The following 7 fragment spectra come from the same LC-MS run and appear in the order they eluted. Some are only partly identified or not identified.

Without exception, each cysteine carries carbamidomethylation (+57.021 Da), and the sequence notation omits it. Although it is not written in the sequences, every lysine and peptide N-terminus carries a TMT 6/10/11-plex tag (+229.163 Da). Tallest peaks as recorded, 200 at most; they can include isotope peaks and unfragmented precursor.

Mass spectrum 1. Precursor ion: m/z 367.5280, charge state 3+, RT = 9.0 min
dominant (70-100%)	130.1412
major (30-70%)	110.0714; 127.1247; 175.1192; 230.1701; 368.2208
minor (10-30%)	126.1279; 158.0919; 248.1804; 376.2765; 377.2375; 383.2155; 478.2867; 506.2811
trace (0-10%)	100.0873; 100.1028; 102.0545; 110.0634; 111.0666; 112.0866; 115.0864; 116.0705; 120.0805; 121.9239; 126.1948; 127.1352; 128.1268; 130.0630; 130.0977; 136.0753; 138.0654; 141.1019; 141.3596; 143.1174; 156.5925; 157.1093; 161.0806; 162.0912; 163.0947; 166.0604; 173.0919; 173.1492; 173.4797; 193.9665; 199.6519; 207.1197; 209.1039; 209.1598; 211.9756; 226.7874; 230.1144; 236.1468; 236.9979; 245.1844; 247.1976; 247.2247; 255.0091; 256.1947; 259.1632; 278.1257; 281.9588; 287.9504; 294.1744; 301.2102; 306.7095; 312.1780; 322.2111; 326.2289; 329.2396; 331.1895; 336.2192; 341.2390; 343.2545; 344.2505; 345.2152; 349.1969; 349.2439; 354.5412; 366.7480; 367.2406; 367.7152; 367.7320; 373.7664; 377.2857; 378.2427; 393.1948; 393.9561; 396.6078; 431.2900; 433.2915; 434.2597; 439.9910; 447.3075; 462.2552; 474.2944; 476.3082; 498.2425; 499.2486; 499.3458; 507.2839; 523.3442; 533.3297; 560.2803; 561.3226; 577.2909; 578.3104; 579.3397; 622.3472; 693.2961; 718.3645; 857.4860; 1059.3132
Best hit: FEPDAHR (85%) or anything else (15%)
Annotated peaks: 102.0545 -> immonium E, 110.0714 -> immonium H, 112.0866 -> immonium R-NH3, 120.0805 -> immonium F, 126.1279 -> reporter, 127.1247 -> reporter, 127.1352 -> reporter, 128.1268 -> reporter, 130.1412 -> reporter, 156.5925 -> y2++, 157.1093 -> y1-H2O, 158.0919 -> y1-NH3, 175.1192 -> y1, 230.1701 -> tag ion, 312.1780 -> y2, 349.2439 -> a1, 377.2375 -> b1, 378.2427 -> b1 13C, 383.2155 -> y3, 478.2867 -> a2, 498.2425 -> y4, 499.2486 -> y4 13C, 506.2811 -> b2, 507.2839 -> b2 13C, 718.3645 -> b4

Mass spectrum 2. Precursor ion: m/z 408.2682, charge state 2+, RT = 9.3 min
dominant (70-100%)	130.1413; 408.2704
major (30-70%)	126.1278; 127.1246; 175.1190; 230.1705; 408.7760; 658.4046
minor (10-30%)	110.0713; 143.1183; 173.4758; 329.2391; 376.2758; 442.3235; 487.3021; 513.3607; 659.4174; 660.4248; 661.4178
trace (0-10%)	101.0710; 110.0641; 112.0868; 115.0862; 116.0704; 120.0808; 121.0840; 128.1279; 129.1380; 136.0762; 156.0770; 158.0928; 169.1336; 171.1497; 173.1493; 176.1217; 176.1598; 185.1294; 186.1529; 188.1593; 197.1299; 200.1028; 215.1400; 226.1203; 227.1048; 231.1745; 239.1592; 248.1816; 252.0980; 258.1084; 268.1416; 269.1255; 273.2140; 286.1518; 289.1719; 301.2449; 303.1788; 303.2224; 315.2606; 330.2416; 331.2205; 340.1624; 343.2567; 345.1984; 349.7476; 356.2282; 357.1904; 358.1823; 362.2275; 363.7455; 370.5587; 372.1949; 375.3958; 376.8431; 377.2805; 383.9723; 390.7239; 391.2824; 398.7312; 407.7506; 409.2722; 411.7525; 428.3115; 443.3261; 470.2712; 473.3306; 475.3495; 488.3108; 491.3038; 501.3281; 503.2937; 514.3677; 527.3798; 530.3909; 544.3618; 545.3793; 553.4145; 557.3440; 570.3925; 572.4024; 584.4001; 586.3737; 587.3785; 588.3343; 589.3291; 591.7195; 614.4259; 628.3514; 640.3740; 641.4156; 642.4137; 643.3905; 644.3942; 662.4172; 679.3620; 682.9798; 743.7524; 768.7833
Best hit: no peptide assigned

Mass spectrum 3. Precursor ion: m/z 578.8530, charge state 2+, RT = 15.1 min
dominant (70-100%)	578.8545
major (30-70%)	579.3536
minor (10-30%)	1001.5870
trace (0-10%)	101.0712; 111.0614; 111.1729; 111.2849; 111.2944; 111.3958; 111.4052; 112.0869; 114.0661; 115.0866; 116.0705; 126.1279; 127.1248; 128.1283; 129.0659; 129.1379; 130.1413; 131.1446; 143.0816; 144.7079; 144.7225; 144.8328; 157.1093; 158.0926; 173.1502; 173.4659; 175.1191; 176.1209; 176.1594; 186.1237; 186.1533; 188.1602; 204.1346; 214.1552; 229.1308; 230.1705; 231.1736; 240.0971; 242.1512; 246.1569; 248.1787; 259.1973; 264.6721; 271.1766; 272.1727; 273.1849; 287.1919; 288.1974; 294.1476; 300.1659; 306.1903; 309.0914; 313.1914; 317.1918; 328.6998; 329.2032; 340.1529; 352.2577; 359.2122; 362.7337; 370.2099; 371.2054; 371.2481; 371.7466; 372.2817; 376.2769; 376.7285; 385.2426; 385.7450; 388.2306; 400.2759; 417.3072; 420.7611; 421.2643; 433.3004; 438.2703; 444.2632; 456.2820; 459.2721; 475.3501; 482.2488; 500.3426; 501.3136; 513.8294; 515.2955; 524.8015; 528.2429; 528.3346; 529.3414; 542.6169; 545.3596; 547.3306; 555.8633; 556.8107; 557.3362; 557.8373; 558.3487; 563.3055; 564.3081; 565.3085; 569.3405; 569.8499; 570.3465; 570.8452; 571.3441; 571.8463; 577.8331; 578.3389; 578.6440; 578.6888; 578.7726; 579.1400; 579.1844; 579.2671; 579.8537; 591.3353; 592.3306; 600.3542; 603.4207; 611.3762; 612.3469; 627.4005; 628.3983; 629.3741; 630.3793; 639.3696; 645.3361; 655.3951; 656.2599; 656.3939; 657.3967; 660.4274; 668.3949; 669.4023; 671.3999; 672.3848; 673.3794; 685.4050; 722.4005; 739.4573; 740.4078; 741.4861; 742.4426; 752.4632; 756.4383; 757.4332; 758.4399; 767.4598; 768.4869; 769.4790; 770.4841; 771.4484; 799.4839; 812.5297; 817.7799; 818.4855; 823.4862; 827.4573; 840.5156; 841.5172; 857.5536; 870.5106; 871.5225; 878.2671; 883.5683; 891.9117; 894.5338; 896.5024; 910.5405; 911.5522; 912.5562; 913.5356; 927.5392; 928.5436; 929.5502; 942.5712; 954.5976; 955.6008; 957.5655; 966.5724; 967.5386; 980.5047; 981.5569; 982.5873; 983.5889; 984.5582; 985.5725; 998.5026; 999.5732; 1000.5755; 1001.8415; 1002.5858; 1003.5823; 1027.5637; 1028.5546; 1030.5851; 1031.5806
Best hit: GLQQIAAAR (99%)
Annotated peaks: 101.0712 -> immonium Q, 112.0869 -> immonium R-NH3, 115.0866 -> int. AA-CO, 126.1279 -> reporter, 127.1248 -> reporter, 128.1283 -> reporter, 129.1379 -> reporter, 130.1413 -> reporter, 131.1446 -> reporter, 143.0816 -> int. AA, 157.1093 -> y1-H2O, 158.0926 -> y1-NH3, 175.1191 -> y1, 176.1209 -> y1 13C, 214.1552 -> int. LQ-CO, 229.1308 -> y2-NH3, 230.1705 -> tag ion, 231.1736 -> tag ion 13C, 242.1512 -> int. LQ, 246.1569 -> y2, 259.1973 -> a1, 287.1919 -> b1, 288.1974 -> b1 13C, 300.1659 -> y3-NH3, 317.1918 -> y3, 370.2099 -> int. LQQ, 371.2054 -> y4-NH3, 372.2817 -> a2, 388.2306 -> y4, 400.2759 -> b2, 500.3426 -> a3, 501.3136 -> y5, 528.3346 -> b3, 529.3414 -> b3 13C, 569.8499 -> precursor-H2O++, 570.3465 -> precursor-NH3++, 570.8452 -> precursor-NH3++ 13C, 571.3441 -> precursor-NH3++ 13C2, 571.8463 -> precursor-NH3++ 13C3, 578.8545 -> precursor++, 612.3469 -> y6-NH3, 628.3983 -> a4, 629.3741 -> y6, 630.3793 -> y6 13C, 639.3696 -> b4-NH3, 656.3939 -> b4, 657.3967 -> b4 13C, 740.4078 -> y7-NH3, 741.4861 -> a5, 757.4332 -> y7, 758.4399 -> y7 13C, 769.4790 -> b5, 770.4841 -> b5 13C, 823.4862 -> b6-NH3, 840.5156 -> b6, 841.5172 -> b6 13C, 870.5106 -> y8, 894.5338 -> b7-NH3, 911.5522 -> b7, 912.5562 -> b7 13C, 954.5976 -> a8, 955.6008 -> a8 13C, 982.5873 -> b8, 983.5889 -> b8 13C

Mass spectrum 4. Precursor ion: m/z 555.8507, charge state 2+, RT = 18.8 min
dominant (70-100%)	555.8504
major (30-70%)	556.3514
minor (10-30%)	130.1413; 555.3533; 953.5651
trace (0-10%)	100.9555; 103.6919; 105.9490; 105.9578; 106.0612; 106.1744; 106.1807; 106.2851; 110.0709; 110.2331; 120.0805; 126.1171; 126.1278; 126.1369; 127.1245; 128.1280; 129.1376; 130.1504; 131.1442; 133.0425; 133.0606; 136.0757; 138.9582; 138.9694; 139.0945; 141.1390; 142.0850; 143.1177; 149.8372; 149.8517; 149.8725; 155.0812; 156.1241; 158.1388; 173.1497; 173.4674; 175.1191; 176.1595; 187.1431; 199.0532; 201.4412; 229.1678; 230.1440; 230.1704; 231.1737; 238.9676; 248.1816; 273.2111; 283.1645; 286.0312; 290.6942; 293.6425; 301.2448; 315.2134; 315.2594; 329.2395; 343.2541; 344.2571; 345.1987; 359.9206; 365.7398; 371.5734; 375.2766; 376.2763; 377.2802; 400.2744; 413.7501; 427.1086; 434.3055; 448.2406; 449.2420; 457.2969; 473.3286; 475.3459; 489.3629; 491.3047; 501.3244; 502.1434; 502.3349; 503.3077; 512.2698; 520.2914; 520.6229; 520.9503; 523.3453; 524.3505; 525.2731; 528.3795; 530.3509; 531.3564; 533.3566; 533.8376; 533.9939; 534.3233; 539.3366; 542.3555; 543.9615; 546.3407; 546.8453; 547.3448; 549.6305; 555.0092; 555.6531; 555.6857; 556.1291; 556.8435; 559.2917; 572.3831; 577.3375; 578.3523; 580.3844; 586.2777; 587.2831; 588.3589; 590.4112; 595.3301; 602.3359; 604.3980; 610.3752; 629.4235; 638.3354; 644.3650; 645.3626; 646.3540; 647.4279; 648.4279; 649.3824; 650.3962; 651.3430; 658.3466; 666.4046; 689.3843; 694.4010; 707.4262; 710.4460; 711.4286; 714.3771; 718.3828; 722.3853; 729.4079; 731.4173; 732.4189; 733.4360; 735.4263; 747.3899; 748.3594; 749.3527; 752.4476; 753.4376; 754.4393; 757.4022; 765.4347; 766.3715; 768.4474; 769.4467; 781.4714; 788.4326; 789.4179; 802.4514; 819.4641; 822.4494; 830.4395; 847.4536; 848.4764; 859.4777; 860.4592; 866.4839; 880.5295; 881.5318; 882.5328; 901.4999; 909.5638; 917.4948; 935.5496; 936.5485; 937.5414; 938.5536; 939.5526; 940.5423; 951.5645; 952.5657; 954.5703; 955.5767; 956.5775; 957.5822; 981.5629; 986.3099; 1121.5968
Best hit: not identified

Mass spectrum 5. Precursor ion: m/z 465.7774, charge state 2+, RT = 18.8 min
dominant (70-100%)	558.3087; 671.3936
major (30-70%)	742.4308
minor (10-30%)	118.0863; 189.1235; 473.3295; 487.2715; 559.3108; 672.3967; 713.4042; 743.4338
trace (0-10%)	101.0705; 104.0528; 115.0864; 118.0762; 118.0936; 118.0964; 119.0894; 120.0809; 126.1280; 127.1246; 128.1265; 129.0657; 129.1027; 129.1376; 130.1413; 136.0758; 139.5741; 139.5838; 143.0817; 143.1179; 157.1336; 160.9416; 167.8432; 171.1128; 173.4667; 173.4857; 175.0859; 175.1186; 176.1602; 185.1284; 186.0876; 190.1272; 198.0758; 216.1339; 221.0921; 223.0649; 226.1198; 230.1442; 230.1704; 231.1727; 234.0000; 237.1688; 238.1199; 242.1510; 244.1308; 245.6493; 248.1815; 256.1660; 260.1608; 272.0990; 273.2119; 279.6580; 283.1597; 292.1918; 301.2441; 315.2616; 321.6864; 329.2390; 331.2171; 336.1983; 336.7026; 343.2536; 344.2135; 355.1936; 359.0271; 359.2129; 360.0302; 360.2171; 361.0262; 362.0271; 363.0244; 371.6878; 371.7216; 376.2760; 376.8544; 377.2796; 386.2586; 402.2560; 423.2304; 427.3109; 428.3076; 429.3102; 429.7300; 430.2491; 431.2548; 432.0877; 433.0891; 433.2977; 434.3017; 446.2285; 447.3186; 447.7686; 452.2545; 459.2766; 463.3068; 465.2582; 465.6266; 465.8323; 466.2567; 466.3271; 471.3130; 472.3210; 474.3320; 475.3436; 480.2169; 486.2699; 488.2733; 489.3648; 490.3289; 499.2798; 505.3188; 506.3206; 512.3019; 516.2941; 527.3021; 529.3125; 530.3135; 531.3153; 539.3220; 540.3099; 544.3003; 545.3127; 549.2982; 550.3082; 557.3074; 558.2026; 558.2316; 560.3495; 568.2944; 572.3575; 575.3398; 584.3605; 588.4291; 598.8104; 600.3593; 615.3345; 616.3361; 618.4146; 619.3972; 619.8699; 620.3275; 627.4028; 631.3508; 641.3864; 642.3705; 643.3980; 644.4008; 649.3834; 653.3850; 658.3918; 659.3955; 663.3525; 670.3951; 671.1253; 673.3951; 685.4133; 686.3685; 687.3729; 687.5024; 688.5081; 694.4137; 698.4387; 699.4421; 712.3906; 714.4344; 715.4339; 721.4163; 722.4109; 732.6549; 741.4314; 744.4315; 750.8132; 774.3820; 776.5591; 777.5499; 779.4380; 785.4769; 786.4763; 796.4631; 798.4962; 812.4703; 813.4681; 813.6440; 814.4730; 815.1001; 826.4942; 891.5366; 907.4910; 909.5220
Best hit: EAGALAAV (95%)
Annotated peaks: 101.0705 -> int. AG-CO, 115.0864 -> int. AA-CO, 118.0863 -> y1, 119.0894 -> y1 13C, 126.1280 -> reporter, 127.1246 -> reporter, 128.1265 -> reporter, 129.0657 -> int. AG, 129.1376 -> reporter, 130.1413 -> reporter, 143.0817 -> int. AA, 157.1336 -> int. AL-CO, 171.1128 -> y2-H2O, 185.1284 -> int. AL, 189.1235 -> y2, 190.1272 -> y2 13C, 230.1704 -> tag ion, 231.1727 -> tag ion 13C, 242.1510 -> y3-H2O, 256.1660 -> int. ALA, 260.1608 -> y3, 331.2171 -> a1, 359.2129 -> b1, 360.2171 -> b1 13C, 402.2560 -> a2, 430.2491 -> b2, 431.2548 -> b2 13C, 459.2766 -> a3, 487.2715 -> b3, 488.2733 -> b3 13C, 530.3135 -> a4, 531.3153 -> a4 13C, 558.3087 -> b4, 559.3108 -> b4 13C, 643.3980 -> a5, 644.4008 -> a5 13C, 653.3850 -> b5-H2O, 671.3936 -> b5, 672.3967 -> b5 13C, 673.3951 -> b5 13C2, 714.4344 -> a6, 715.4339 -> a6 13C, 742.4308 -> b6, 743.4338 -> b6 13C, 744.4315 -> b6 13C2, 785.4769 -> a7, 786.4763 -> a7 13C, 813.4681 -> b7, 814.4730 -> b7 13C

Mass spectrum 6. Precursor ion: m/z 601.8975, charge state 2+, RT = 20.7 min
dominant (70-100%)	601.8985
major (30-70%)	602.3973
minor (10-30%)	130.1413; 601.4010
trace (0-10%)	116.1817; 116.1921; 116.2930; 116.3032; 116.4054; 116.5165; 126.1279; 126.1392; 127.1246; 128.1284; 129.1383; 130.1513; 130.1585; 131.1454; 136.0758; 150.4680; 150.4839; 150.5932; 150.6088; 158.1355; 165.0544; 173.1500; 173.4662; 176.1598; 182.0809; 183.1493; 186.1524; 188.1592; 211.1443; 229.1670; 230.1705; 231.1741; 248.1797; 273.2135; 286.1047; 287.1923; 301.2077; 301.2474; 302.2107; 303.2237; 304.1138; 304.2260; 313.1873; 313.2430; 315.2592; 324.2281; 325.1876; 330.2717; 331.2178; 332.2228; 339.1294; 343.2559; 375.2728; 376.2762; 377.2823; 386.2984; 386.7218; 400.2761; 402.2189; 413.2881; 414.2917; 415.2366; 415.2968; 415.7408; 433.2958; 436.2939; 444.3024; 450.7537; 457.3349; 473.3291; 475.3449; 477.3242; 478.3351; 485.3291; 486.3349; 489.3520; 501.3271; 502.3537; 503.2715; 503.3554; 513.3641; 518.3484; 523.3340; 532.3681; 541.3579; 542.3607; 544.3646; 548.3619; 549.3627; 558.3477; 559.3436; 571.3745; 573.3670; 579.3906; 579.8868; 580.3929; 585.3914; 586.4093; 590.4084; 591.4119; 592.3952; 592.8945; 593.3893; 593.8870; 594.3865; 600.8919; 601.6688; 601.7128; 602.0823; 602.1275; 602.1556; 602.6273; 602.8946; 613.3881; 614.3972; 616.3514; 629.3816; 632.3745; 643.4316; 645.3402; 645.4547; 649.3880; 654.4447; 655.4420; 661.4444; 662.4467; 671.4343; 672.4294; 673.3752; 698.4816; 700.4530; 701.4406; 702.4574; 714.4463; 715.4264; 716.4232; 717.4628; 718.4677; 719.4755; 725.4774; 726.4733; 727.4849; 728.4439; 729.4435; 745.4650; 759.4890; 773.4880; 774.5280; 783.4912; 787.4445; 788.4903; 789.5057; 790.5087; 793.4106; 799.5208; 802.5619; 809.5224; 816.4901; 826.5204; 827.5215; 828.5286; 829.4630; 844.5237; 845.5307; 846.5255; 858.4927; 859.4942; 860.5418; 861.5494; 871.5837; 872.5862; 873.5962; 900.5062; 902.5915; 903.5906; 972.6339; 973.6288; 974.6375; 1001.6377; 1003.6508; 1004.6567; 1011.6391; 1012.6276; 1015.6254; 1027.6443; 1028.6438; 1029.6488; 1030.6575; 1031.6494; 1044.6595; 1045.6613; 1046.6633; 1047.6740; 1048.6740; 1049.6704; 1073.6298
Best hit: ALAQLTK (85%) or anything else (15%)
Annotated peaks: 126.1279 -> reporter, 127.1246 -> reporter, 128.1284 -> reporter, 129.1383 -> reporter, 130.1413 -> reporter, 131.1454 -> reporter, 230.1705 -> tag ion, 231.1741 -> tag ion 13C, 273.2135 -> a1, 301.2077 -> b1, 302.2107 -> b1 13C, 313.1873 -> int. LAQ, 376.2762 -> y1, 377.2823 -> y1 13C, 386.2984 -> a2, 414.2917 -> b2, 415.2968 -> b2 13C, 457.3349 -> a3, 477.3242 -> y2, 485.3291 -> b3, 486.3349 -> b3 13C, 585.3914 -> a4, 590.4084 -> y3, 591.4119 -> y3 13C, 592.8945 -> precursor-H2O++, 593.3893 -> precursor-NH3++, 593.8870 -> precursor-NH3++ 13C, 594.3865 -> precursor-NH3++ 13C2, 601.8985 -> precursor++, 613.3881 -> b4, 614.3972 -> b4 13C, 698.4816 -> a5, 700.4530 -> y4-H2O, 701.4406 -> y4-NH3, 718.4677 -> y4, 719.4755 -> y4 13C, 726.4733 -> b5, 789.5057 -> y5, 790.5087 -> y5 13C, 799.5208 -> a6, 827.5215 -> b6, 828.5286 -> b6 13C, 902.5915 -> y6, 903.5906 -> y6 13C
Likely also present: VTGGEVGAASSLAPK [z=3] - 473.3291 -> y2, 544.3646 -> y3, 673.3752 -> b5, 829.4630 -> b7, 900.5062 -> b8

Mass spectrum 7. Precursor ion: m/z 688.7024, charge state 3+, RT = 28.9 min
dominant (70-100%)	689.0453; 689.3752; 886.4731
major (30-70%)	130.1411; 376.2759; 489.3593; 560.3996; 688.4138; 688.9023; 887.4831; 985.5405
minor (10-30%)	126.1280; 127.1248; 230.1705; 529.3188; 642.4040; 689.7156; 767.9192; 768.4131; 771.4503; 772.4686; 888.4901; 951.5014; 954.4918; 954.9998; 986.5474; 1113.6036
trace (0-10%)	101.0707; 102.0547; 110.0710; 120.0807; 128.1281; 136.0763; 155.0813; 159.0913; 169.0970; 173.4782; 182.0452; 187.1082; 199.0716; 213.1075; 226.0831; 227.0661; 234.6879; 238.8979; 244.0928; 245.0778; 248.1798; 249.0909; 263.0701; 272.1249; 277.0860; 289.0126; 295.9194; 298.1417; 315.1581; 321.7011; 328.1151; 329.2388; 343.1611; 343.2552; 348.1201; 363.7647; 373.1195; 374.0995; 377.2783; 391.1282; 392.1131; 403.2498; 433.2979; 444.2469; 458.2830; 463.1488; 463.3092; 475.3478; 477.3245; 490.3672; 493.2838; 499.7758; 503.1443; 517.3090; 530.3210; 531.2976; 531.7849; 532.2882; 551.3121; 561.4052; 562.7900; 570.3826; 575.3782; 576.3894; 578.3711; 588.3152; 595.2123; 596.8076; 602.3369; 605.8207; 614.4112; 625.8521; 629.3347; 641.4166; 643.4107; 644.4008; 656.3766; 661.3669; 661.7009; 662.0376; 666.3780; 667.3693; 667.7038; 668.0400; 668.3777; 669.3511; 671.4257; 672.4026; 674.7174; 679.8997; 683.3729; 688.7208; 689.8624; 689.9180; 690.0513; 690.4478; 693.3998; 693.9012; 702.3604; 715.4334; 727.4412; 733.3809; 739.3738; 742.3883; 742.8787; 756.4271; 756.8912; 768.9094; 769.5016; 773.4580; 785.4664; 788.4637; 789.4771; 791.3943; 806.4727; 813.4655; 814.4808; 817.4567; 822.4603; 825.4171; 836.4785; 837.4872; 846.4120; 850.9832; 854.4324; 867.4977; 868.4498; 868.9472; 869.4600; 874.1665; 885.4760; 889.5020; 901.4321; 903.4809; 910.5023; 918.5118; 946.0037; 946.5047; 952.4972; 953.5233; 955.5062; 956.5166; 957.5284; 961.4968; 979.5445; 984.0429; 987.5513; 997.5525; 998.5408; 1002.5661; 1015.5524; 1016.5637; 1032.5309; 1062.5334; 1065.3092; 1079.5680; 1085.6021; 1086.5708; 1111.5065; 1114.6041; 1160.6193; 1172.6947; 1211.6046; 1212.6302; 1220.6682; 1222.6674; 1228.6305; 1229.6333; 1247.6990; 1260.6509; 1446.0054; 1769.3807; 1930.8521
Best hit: LDALEDVQDM(ox)EALK (99%)
Annotated peaks: 101.0707 -> immonium Q, 102.0547 -> immonium E, 126.1280 -> reporter, 127.1248 -> reporter, 128.1281 -> reporter, 130.1411 -> reporter, 227.0661 -> int. ED-H2O, 230.1705 -> tag ion, 244.0928 -> int. QD, 245.0778 -> int. ED, 249.0909 -> int. M(ox)E-CO, 263.0701 -> int. DM(ox), 277.0860 -> int. M(ox)E, 343.1611 -> int. DVQ, 343.2552 -> b1, 374.0995 -> int. DM(ox)E-H2O, 376.2759 -> y1, 377.2783 -> y1 13C, 391.1282 -> int. QDM(ox), 392.1131 -> int. DM(ox)E, 458.2830 -> b2, 463.1488 -> int. DM(ox)EA, 489.3593 -> y2, 490.3672 -> y2 13C, 529.3188 -> b3, 530.3210 -> b3 13C, 560.3996 -> y3, 561.4052 -> y3 13C, 614.4112 -> a4, 642.4040 -> b4, 643.4107 -> b4 13C, 667.3693 -> precursor-CH4SO+++, 667.7038 -> precursor-CH4SO+++ 13C, 668.0400 -> precursor-CH4SO+++ 13C2, 668.3777 -> precursor-CH4SO+++ 13C3, 671.4257 -> y4-H2O, 771.4503 -> b5, 836.4785 -> y5, 837.4872 -> y5 13C, 886.4731 -> b6, 887.4831 -> b6 13C, 888.4901 -> b6 13C2, 951.5014 -> y6, 952.4972 -> y6 13C, 985.5405 -> b7, 986.5474 -> b7 13C, 987.5513 -> b7 13C2, 1062.5334 -> y7-NH3, 1079.5680 -> y7, 1085.6021 -> a8, 1113.6036 -> b8, 1114.6041 -> b8 13C, 1160.6193 -> y8-H2O, 1211.6046 -> b9-NH3, 1228.6305 -> b9, 1229.6333 -> b9 13C

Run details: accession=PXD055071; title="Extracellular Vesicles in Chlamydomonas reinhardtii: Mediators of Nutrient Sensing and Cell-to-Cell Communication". The biological material was derived from Chlamydomonas reinhardtii. Sample details: material: extracellular vesicles from culture medium. Peptides were produced with trypsin as the protease. The peptide ions were fragmented by HCD; the mass spectrometer was Orbitrap Fusion.